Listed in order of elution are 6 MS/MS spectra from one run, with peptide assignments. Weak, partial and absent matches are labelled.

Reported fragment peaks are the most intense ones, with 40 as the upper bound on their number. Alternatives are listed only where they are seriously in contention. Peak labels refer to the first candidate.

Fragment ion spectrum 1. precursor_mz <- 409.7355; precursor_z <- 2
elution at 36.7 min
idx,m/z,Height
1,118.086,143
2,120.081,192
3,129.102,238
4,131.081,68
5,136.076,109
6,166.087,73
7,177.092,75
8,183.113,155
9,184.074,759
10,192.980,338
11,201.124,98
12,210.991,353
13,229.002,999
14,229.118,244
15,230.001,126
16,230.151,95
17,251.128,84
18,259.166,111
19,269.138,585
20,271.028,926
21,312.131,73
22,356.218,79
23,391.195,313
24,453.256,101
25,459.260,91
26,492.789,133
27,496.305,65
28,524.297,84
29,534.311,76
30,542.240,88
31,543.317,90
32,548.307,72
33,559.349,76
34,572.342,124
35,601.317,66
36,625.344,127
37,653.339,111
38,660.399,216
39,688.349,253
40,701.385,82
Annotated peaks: y1 at 118.086, y5 at 559.349, y6 at 660.399, b5 at 459.260, b6 at 572.342, b7 at 701.385, y2-18 at 229.118, a2 at 131.081
Shortlist:
1) ASTKALEV (confidence 90%)
Molecular formula: C35H63N9O13
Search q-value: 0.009
Protein: Zinc finger SWIM domain-containing protein 8 (ZSWIM8, A7E2V4)

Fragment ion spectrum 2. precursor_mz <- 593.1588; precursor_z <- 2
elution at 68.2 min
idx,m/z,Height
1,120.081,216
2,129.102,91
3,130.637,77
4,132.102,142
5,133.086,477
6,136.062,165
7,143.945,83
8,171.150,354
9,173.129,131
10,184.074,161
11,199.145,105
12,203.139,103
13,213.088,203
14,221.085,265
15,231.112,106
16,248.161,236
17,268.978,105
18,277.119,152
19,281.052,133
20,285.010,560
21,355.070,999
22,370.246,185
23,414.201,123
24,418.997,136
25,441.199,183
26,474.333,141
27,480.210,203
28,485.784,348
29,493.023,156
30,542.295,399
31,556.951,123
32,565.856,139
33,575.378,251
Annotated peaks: nothing assigned
Shortlist: none found

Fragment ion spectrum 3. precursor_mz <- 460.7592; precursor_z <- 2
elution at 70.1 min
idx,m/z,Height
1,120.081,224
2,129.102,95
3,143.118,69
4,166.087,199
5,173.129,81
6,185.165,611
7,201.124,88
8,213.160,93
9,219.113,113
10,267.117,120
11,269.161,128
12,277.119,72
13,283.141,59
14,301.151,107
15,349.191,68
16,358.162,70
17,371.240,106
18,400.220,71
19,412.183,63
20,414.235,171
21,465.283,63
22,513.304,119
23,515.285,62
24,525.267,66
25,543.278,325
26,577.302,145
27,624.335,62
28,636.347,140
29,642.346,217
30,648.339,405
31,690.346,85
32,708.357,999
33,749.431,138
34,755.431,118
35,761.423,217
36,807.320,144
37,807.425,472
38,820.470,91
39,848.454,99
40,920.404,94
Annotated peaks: y1 at 166.087, y6 at 708.357, y7 at 807.425, b2 at 213.160, b5 at 513.304, b7 at 755.431, y2-18 at 277.119, y6-18 at 690.346, a2 at 185.165, internal GKD at 301.151, internal DLE at 358.162, internal VGKD at 400.220, internal GKDL at 414.235, imm. F at 120.081
Shortlist:
1) IVGKDLEF (confidence 85%)
Molecular formula: C43H69N9O13
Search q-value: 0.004
Protein: Proteasome subunit alpha type-1 (PSMA1, P25786)

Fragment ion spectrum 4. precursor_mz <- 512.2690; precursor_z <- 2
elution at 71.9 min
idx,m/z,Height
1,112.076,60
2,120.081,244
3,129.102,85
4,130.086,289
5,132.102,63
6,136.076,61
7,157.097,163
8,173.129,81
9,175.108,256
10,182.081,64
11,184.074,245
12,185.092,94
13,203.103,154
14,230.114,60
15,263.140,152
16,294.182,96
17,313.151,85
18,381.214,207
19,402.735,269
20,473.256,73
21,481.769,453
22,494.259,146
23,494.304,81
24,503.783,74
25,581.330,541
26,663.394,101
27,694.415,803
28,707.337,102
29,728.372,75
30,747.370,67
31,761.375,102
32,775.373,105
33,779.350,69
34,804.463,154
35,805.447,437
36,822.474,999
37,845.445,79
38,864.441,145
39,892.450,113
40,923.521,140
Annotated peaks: nothing assigned
Shortlist: unknown
A peptide near this m/z would explain some peaks: TTQLSLSFK/2 at m/z 512.79, with b2 at 203.103, y2 at 294.182, y3 at 381.214, y5 at 581.330, y6 at 694.415, y7 at 822.474, y8 at 923.521

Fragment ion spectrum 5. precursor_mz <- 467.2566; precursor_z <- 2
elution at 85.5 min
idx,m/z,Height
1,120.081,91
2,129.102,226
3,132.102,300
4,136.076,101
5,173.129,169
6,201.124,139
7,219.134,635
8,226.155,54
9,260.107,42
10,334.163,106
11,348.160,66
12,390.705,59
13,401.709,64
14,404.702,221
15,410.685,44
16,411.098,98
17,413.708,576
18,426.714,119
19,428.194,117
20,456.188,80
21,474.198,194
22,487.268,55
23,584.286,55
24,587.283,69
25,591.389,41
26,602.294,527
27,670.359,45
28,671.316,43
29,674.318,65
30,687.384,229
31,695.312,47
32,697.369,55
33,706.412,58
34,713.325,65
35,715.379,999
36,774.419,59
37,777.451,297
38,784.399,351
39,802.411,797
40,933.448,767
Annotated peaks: y1 at 132.102, y2 at 219.134, b2 at 226.155, b5 at 487.268, b6 at 602.294, b7 at 715.379, b8 at 802.411, b8(2+) at 401.709, y2-18 at 201.124, b6-18 at 584.286, b7-18 at 697.369, b8-18 at 784.399, a7 at 687.384, a8 at 774.419, internal PGGFD at 474.198, internal PGGFDI at 587.283, imm. F at 120.081
Shortlist:
1) KPGGFDISL (confidence 90%)
Molecular formula: C43H68N10O13
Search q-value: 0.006
Protein: X-ray repair cross-complementing protein 6 (XRCC6, P12956)

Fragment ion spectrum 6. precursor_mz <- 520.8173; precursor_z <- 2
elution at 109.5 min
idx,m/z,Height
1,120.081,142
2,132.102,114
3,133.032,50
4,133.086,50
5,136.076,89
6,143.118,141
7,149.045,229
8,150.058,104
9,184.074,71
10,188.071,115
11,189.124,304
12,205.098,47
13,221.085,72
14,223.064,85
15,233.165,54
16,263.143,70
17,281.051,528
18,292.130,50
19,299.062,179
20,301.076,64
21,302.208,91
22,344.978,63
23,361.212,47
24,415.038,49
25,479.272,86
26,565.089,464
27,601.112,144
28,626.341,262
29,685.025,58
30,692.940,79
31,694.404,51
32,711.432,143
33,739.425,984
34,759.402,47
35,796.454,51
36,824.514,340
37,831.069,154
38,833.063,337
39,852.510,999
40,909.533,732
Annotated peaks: y1 at 132.102, y2 at 189.124, y3 at 302.208, b4 at 479.272, b5 at 626.341, b6 at 739.425, b7 at 852.510, b8 at 909.533, b6-18(2+) at 361.212, a6 at 711.432, a7 at 824.514, imm. F at 120.081
Shortlist:
1) RPPQFLLGL (confidence 95%)
Molecular formula: C50H81N13O11
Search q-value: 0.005
Protein: PAK4-inhibitor INKA1 (INKA1, Q96EL1)

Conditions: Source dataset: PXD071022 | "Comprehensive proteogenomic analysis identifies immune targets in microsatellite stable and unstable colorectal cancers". Sample organism: Homo sapiens. The sample: material: primary tumor tissue (colon); clinical group: gastrointestinal stromal tumor; extract: HLA class I peptides (W6/32 immunoprecipitation). The peptides went into the measurement without being digested by a protease. The data come from Orbitrap Ascend.